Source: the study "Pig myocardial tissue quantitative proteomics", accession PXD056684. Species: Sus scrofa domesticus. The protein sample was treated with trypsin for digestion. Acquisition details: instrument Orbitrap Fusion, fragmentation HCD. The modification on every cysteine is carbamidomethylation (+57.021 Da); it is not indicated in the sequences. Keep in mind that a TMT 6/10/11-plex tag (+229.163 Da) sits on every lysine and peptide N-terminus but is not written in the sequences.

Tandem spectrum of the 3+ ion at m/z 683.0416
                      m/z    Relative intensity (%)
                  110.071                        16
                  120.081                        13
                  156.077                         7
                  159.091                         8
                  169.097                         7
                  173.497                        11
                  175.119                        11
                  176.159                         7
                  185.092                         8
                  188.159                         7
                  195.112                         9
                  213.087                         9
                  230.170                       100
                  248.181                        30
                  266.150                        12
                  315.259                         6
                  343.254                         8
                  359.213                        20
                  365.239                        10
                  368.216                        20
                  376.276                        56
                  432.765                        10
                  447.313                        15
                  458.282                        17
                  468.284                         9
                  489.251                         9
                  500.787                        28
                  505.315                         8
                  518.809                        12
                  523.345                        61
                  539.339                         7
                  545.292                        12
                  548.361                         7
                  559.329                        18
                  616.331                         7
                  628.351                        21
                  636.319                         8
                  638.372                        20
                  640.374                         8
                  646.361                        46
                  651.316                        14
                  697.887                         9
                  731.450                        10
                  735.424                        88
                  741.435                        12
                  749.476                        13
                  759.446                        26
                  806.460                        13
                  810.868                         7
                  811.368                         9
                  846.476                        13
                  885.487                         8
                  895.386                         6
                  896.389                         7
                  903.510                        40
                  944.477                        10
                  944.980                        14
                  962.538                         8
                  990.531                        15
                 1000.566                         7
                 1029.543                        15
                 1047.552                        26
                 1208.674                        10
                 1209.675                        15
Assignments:
376.28	y1 +K
523.35	y2 +F
638.37	y3 +D
735.42	y4 +P
368.22	y4 2+
806.46	y5 +A
1000.57	y7 +PP
500.79	y7 2+
359.21	b1 +E
458.28	b2 +V
559.33	b3 +T
646.36	b4 +S
759.45	b5 +I
846.48	b6 +S
990.53	b8 +GS
1047.55	b9 +G
628.35	b4-H2O
741.44	b5-H2O
885.49	b7-H2O
1029.54	b9-H2O
731.45	a5
962.54	a8
169.10	int PA
185.09	int PD-CO
195.11	int PP
213.09	int PD
266.15	int PPA
120.08	F immonium
230.17	cleaved tag
Putative IDs: {"EVTSISGSGPPAPDFK": "99%"}
Mods: only the fixed ones
Theoretical neutral mass: 2046.1039 Da
Matched intensity: 65%
Backbone bonds with an ion: 13 of 15
Measured neutral mass: 2046.103 Da